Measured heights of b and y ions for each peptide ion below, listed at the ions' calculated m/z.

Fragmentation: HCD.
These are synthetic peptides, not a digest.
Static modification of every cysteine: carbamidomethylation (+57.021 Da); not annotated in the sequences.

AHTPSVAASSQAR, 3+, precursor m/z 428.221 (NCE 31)
(175.119,69)(y(1)) (209.103,30)(b(2)) (246.156,9)(y(2)) (247.622,1)(b(5)++) (274.643,13)(y(5)++) (310.151,50)(b(3)) (332.674,6)(b(7)++) (374.215,17)(y(3)) (407.204,6)(b(4)) (438.730,2)(y(9)++)
(461.247,48)(y(4)) (487.257,2)(y(10)++) (494.236,25)(b(5)) (537.781,1)(y(11)++) (548.279,100)(y(5)) (593.304,26)(b(6)) (619.316,65)(y(6)) (664.341,26)(b(7)) (690.353,24)(y(7)) (735.378,8)(b(8))
(789.421,1)(y(8)) (822.410,1)(b(9))

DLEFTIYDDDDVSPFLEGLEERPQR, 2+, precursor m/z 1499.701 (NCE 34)
(175.119,29)(y(1)) (229.118,27)(b(2)) (358.161,33)(b(3)) (400.230,46)(y(3)) (556.331,27)(y(4)) (606.277,13)(b(5)) (685.374,25)(y(5)) (735.889,32)(y(12)++) (779.405,28)(y(13)++) (828.939,100)(y(14)++)
(886.452,74)(y(15)++) (943.966,63)(y(16)++) (984.522,25)(y(8)) (1001.479,54)(y(17)++) (1321.125,14)(y(22)++)

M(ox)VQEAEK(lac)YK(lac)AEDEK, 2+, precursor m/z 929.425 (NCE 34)
(147.113,28)(y(1)) (247.111,52)(b(2)) (276.155,50)(y(2)) (375.170,56)(b(3)) (391.182,25)(y(3)) (504.212,28)(b(4)) (520.225,43)(y(4)) (575.249,9)(b(5)) (591.262,100)(y(5)) (704.292,11)(b(6))
(791.378,92)(y(6)) (954.441,93)(y(7)) (1154.558,53)(y(8)) (1283.600,41)(y(9)) (1354.637,78)(y(10)) (1483.680,34)(y(11)) (1611.738,13)(y(12))